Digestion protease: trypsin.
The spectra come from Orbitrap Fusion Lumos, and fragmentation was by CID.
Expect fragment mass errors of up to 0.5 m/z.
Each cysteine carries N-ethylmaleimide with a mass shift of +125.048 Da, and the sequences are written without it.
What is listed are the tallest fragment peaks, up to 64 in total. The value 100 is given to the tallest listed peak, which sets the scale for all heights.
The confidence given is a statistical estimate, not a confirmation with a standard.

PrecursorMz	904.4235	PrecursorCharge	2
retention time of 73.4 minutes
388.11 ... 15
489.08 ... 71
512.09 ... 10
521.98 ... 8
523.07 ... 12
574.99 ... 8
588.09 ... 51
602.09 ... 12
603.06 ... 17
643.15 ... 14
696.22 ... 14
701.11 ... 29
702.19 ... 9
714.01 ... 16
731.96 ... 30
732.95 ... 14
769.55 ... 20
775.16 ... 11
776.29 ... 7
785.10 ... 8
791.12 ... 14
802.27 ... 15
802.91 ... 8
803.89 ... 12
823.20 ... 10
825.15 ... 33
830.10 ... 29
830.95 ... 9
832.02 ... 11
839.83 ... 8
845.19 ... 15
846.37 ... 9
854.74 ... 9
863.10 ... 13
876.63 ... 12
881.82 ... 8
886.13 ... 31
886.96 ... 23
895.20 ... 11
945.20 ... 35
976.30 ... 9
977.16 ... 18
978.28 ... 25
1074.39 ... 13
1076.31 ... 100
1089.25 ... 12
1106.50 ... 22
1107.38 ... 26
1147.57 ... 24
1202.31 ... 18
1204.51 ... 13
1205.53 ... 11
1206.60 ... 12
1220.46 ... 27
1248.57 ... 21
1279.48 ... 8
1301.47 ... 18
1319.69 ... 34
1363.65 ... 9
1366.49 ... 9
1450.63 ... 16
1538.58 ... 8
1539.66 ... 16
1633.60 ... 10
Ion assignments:
388.11 → y3 +NVR
489.08 → y4 +T
588.09 → y5 +V
701.11 → y6 +I
830.10 → y7 +E
945.20 → y8 +D
1076.31 → y9 +M
1147.57 → y10 +A
1248.57 → y11 +T
1363.65 → y12 +D
1450.63 → y13 +S
775.16 → y14 2+ +V
839.83 → y15 2+ +E
731.96 → b7
863.10 → b8 +M
978.28 → b9 +D
1107.38 → b10 +E
1220.46 → b11 +I
1319.69 → b12 +V
1633.60 → b15 +TNV
643.15 → b6-H2O
714.01 → b7-H2O
845.19 → b8-H2O
1089.25 → b10-H2O
1202.31 → b11-H2O
1301.47 → b12-H2O
895.20 → parent-H2O 2+
702.19 → y6 isotope
732.95 → b7 isotope
830.95 → y7 isotope
846.37 → b8-H2O isotope
Rank 1: EEVSDTAMDEIVTNVR
Estimated probability: 0.99
PTMs: none; Formula: C73H122N20O31S; Calculated monoisotopic mass: 1806.8306 Da; Share of listed intensity explained: 62%; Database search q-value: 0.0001; Measured neutral mass: 1806.832 Da